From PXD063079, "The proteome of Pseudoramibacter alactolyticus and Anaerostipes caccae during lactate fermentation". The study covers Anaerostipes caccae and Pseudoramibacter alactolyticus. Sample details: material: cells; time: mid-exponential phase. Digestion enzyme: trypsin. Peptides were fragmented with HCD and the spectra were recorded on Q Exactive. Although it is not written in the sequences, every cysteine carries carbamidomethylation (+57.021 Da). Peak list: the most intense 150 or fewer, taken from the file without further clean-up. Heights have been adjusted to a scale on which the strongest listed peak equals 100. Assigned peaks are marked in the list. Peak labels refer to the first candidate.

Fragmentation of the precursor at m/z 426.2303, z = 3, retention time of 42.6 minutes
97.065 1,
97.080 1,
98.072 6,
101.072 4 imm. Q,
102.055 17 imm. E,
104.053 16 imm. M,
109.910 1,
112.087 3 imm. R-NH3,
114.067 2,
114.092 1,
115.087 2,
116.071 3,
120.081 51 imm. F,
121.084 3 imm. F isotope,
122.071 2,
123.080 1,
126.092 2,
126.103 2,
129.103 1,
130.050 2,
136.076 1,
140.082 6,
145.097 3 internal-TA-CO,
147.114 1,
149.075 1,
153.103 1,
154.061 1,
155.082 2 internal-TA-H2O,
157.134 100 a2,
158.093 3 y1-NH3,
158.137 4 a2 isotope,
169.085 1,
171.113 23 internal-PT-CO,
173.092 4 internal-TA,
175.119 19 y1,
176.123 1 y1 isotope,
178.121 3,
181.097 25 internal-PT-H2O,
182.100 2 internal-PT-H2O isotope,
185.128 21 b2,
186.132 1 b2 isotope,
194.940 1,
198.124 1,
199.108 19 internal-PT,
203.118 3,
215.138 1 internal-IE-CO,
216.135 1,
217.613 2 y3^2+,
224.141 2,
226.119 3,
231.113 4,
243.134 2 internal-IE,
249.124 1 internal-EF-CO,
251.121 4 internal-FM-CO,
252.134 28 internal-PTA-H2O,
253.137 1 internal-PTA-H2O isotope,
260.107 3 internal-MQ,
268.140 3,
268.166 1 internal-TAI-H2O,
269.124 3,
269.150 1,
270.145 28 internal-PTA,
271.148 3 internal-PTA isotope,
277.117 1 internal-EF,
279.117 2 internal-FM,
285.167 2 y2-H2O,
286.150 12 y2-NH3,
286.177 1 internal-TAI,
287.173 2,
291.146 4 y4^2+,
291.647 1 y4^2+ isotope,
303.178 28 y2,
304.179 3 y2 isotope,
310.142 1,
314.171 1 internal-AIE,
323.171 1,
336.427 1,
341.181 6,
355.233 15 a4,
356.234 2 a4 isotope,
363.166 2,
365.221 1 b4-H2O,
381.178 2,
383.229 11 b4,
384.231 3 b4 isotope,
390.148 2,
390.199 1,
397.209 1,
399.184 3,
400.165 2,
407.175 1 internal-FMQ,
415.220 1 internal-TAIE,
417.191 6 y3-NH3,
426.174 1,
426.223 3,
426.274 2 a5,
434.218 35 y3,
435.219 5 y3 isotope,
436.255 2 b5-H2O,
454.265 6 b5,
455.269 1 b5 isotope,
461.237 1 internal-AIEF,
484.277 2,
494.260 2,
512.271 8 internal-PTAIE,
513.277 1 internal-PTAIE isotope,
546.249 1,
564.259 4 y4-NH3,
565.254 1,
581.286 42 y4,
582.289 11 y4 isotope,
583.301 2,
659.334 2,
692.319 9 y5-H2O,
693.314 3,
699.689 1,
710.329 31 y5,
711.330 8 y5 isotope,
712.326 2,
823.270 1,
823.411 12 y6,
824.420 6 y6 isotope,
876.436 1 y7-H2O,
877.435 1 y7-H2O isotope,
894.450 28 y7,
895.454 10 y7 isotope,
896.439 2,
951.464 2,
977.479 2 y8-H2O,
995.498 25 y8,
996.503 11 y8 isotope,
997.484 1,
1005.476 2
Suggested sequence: AIPTAIEFMQR
Assignment confidence: firm
Chemical formula: C57H93N15O16S; Share of listed intensity explained: 87%; Bonds covered: 9 of 10; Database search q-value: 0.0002; Organism: Anaerostipes caccae; Neutral mass: 1275.669 Da; Residues whose order the peaks leave open: A1-I2